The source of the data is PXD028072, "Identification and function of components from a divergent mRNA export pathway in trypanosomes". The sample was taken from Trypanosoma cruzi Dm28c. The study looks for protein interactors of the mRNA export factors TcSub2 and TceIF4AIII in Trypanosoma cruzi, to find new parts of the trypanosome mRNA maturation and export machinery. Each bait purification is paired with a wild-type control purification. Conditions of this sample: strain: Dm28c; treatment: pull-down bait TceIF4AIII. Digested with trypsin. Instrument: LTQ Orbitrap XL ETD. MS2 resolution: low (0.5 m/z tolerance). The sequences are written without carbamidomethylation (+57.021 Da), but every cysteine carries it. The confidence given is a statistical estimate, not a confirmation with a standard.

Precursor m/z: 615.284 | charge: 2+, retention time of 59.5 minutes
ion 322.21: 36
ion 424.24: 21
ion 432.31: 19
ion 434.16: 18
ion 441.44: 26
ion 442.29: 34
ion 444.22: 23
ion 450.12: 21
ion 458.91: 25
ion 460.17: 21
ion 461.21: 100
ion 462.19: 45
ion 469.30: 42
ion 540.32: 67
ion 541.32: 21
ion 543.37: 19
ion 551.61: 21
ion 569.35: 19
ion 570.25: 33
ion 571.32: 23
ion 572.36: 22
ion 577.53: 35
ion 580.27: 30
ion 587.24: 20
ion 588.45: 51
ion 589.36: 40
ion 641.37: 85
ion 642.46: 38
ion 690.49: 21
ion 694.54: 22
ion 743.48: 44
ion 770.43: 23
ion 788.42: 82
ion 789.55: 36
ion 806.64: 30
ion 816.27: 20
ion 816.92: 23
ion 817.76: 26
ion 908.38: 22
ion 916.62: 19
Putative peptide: [Formyl]-VGEQFTAM[Oxidation]FR - probable, 85%
Modifications: formylation on the N-terminus and oxidation on M8
Formula: C54H80N14O17S
Bond coverage: 6 of 9
Neutral mass: 1228.553 Da
Fragment ions: {"322.21": "y2", "469.30": "y3", "540.32": "y4", "641.37": "y5", "788.42": "y6", "916.62": "y7", "458.91": "y7^2", "442.29": "b4", "690.49": "b6", "908.38": "b8", "770.43": "y6-H2O", "424.24": "b4-H2O", "541.32": "y4 M+1", "642.46": "y5 M+1", "789.55": "y6 M+1"}